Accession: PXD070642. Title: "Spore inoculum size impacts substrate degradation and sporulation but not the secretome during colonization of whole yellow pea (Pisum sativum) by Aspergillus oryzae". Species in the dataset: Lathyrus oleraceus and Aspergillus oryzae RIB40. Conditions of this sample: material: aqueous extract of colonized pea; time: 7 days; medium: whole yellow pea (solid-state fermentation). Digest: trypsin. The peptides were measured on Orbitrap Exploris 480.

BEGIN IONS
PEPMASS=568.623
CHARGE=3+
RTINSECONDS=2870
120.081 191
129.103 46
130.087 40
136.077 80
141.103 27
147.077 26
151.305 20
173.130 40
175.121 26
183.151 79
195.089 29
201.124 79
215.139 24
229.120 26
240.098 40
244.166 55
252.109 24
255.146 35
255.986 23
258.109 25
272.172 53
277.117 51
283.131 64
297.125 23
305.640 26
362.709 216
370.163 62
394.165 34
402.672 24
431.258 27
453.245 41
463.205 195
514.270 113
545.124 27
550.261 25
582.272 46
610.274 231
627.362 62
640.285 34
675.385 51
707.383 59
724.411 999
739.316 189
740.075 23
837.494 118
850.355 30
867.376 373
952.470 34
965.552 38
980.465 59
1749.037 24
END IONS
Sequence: HGGPNFEQLPINQPR
Confidence: 0.99
Other contenders: none found
PTMs: none | Theoretical neutral mass: 1702.8540 Da | Backbone bonds with an ion: 11 of 14 | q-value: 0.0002 | Protein's organism: Aspergillus oryzae | Neutral mass: 1702.847 Da
Assigned peaks:
175.121: y(1)
272.172: y(2)
514.270: y(4)
627.362: y(5)
724.411: y(6)
362.709: y(6)++
837.494: y(7)
965.552: y(8)
195.089: b(2)
252.109: b(3)
463.205: b(5)
610.274: b(6)
305.640: b(6)++
739.316: b(7)
370.163: b(7)++
867.376: b(8)
980.465: b(9)
255.146: y(2)-NH3
707.383: y(6)-NH3
297.125: b(6)-NH3++
850.355: b(8)-NH3
952.470: a(9)
240.098: int(EQ-H2O)
258.109: int(EQ)
277.117: int(FE)
453.245: int(PINQ)
120.081: imm(F)